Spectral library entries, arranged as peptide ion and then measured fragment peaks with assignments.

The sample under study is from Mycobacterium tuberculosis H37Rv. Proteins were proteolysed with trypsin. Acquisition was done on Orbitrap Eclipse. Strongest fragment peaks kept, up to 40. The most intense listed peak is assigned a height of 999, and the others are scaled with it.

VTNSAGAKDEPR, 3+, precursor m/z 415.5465
128.107 49
129.102 149
130.086 43
135.236 35
147.113 48
175.120 175 y1
181.657 112
193.934 37
204.134 43
216.099 42 internal SAG
272.144 38
272.173 244 y2
285.119 54
287.669 44
288.203 48
290.146 76
315.164 54 b3
316.010 43
321.820 62
321.881 53
326.967 233
336.381 43
344.977 999
369.261 79
401.214 73 y3
406.734 52
407.225 49
465.735 64 y9 2+
498.303 116
514.241 74 y10-NH3 2+
516.243 71 y4
541.312 82
626.364 57
644.341 74 y5
674.352 62
772.399 109 y7
773.391 85
831.290 42
843.430 82 y8
925.616 42
Confidence: secure, 99%